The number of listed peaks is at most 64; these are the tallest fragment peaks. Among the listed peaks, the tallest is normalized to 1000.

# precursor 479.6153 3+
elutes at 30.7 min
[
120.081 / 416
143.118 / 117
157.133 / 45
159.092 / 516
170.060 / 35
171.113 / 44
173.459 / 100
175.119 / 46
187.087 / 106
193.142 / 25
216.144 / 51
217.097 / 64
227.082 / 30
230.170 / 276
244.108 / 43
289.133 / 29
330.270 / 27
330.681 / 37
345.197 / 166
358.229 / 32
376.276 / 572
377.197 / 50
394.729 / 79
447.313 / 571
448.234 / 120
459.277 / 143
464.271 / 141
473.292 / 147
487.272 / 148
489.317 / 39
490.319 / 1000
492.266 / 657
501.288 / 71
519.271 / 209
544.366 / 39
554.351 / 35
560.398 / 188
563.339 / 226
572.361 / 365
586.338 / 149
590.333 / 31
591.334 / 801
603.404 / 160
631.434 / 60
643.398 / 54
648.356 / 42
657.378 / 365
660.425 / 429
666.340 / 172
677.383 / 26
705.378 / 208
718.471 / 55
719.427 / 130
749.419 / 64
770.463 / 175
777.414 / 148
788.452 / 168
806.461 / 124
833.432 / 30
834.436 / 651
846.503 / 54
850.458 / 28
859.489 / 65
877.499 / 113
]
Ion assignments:
mz,ion
376.276,y1
490.319,y2
603.404,y3
660.425,y4
846.503,y5
473.292,y6(2+)
345.197,b1
492.266,b2
591.334,b3
777.414,b4
834.436,b5
643.398,y4-17
464.271,a2
563.339,a3
749.419,a4
143.118,int(GL-28)
171.113,int(GL)
244.108,int(WG)
120.081,immonium F
159.092,immonium W
230.170,whole tag
Call: (tmt)-DFVWGLNK(tmt) (confidence 99%)
Modified residues: a TMT 6/10/11-plex tag on the N-terminus and a TMT 6/10/11-plex tag on K8
Calculated monoisotopic mass: 1435.8229 Da
Intensity explained: 59%
Bond coverage: 7 of 7
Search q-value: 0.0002
Source protein: Protein kinase C delta type (PRKCD, Q05655)
Location: 177-184
Species: Homo sapiens
Stretches of unproven order: none
Another precursor seems to contribute: (tmt)-AASLFSAIAK(tmt) (3+, m/z 479.64): y2 447.313, b3 459.277, y3 560.398, b4 572.361, y4 631.434, y5 718.471, b5 719.427, b6 806.461, b7 877.499

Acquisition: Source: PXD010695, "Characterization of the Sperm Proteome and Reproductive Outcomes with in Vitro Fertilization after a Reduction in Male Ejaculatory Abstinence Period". Sample species: Homo sapiens. The study asks why semen from a short ejaculatory abstinence gives better sperm quality and IVF outcomes. Normal men gave a semen sample after 3–7 days of abstinence and a second one after 1–3 hours, and sperm proteomes and protein lysine modifications were compared between the two abstinence periods. Recorded for this sample: material: sperm from semen; clinical group: normal. Enzyme: trypsin. Instrument used: Orbitrap Fusion. Fragmentation used: HCD.